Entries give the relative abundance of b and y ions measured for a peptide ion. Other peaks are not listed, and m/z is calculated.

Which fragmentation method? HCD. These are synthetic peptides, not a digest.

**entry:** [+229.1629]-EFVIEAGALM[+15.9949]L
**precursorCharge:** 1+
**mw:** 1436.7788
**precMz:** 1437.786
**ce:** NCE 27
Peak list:
279.137 -- 1100 (y2),
359.213 -- 1801 (b1),
392.221 -- 600 (y3),
506.281 -- 2700 (b2),
520.280 -- 400 (y5),
591.317 -- 600 (y6),
605.350 -- 7300 (b3),
718.434 -- 7900 (b4),
720.360 -- 500 (y7),
833.444 -- 600 (y8),
847.476 -- 10000 (b5),
918.513 -- 8198 (b6),
975.535 -- 4199 (b7),
1046.572 -- 7300 (b8),
1159.656 -- 5000 (b9),
1306.691 -- 600 (b10)

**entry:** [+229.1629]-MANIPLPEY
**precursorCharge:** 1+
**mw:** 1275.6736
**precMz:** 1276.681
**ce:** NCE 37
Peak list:
361.211 -- 1400 (b1),
408.177 -- 1000 (y3),
432.248 -- 2200 (b2),
546.291 -- 10000 (b3),
659.375 -- 3000 (b4),
756.428 -- 400 (b5),
869.512 -- 300 (b6)

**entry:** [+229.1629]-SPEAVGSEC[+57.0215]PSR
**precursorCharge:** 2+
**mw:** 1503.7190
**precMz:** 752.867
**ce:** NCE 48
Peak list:
175.119 -- 10000 (y1),
262.151 -- 300 (y2),
317.202 -- 5200 (b1),
359.204 -- 2400 (y3),
519.234 -- 2800 (y4),
543.298 -- 2500 (b3),
614.335 -- 2900 (b4),
648.277 -- 200 (y5),
713.403 -- 700 (b5),
735.309 -- 200 (y6),
770.425 -- 500 (b6),
792.331 -- 700 (y7),
857.457 -- 300 (b7),
891.399 -- 300 (y8),
962.436 -- 700 (y9),
986.499 -- 100 (b8),
1091.479 -- 200 (y10),
1188.531 -- 400 (y11)

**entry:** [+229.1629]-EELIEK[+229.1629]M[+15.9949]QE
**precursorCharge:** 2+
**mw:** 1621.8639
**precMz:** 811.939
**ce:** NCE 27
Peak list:
359.213 -- 3601 (b1),
423.154 -- 900 (y3),
488.255 -- 3899 (b2),
600.866 -- 3501 (b6²⁺),
601.339 -- 3999 (b3),
674.383 -- 3201 (b7²⁺),
714.424 -- 4600 (b4),
738.413 -- 10000 (b8²⁺),
843.466 -- 5000 (b5),
909.455 -- 2300 (y5),
1022.539 -- 1700 (y6),
1135.623 -- 1300 (y7),
1264.666 -- 1300 (y8)

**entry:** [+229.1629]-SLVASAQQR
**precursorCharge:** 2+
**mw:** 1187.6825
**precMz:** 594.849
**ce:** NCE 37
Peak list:
175.119 -- 10000 (y1),
303.178 -- 1100 (y2),
317.202 -- 6699 (b1),
430.286 -- 6299 (b2),
431.236 -- 600 (y3),
502.273 -- 1000 (y4),
529.355 -- 7300 (b3),
589.305 -- 2400 (y5),
600.392 -- 6802 (b4),
660.342 -- 5601 (y6),
687.424 -- 7100 (b5),
758.461 -- 5098 (b6),
759.411 -- 4900 (y7),
872.495 -- 4299 (y8),
886.520 -- 3701 (b7)

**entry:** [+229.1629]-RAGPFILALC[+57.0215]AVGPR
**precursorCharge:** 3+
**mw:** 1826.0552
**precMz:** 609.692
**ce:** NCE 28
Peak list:
175.119 -- 600 (y1),
193.639 -- 200 (b1²⁺),
229.158 -- 200 (b2²⁺),
257.669 -- 300 (b3²⁺),
272.172 -- 600 (y2),
306.195 -- 200 (b4²⁺),
329.193 -- 2400 (y3),
330.168 -- 600 (y6²⁺),
379.729 -- 2000 (b5²⁺),
386.710 -- 1100 (y7²⁺),
428.262 -- 1700 (y4),
436.271 -- 5400 (b6²⁺),
492.813 -- 9902 (b7²⁺),
499.299 -- 2100 (y5),
514.330 -- 600 (b3),
528.332 -- 10000 (b8²⁺),
584.874 -- 4700 (b9²⁺),
659.329 -- 4700 (y6),
664.889 -- 1899 (b10²⁺),
700.408 -- 1801 (b11²⁺),
749.942 -- 1400 (b12²⁺),
758.451 -- 400 (b5),
772.413 -- 2500 (y7),
778.453 -- 700 (b13²⁺),
843.451 -- 2800 (y8),
956.535 -- 1000 (y9),
984.619 -- 300 (b7),
1055.656 -- 300 (b8)

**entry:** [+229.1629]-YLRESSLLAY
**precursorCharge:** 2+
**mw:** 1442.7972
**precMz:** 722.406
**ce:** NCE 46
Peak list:
182.081 -- 10000 (y1),
253.118 -- 2166 (y2),
393.234 -- 8765 (b1),
439.750 -- 2166 (b5²⁺),
483.266 -- 6084 (b6²⁺),
506.318 -- 7319 (b2),
539.808 -- 3401 (b7²⁺),
596.350 -- 825 (b8²⁺),
662.419 -- 1547 (b3),
791.461 -- 619 (b4),
878.493 -- 1753 (b5),
965.525 -- 4741 (b6),
1078.609 -- 2783 (b7)

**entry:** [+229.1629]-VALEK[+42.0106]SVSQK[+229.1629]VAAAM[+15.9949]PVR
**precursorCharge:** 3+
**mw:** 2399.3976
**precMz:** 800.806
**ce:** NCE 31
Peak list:
175.119 -- 9102 (y1),
329.239 -- 9902 (b1),
371.240 -- 4500 (y3),
400.276 -- 5200 (b2),
406.758 -- 1899 (b5²⁺),
513.360 -- 5601 (b3),
594.360 -- 2000 (y9²⁺),
642.402 -- 6699 (b4),
658.390 -- 5298 (y10²⁺),
701.906 -- 3101 (y11²⁺),
731.387 -- 3101 (y7),
785.982 -- 10000 (b10²⁺),
812.508 -- 4399 (b5),
830.455 -- 2800 (y8),
835.516 -- 6602 (b11²⁺),
871.035 -- 4600 (b12²⁺),
880.009 -- 4099 (y14²⁺),
899.540 -- 4199 (b6),
906.553 -- 9902 (b13²⁺),
942.072 -- 8501 (b14²⁺),
944.530 -- 3101 (y15²⁺),
1001.072 -- 3101 (y16²⁺),
1015.590 -- 4199 (b15²⁺),
1036.590 -- 7100 (y17²⁺)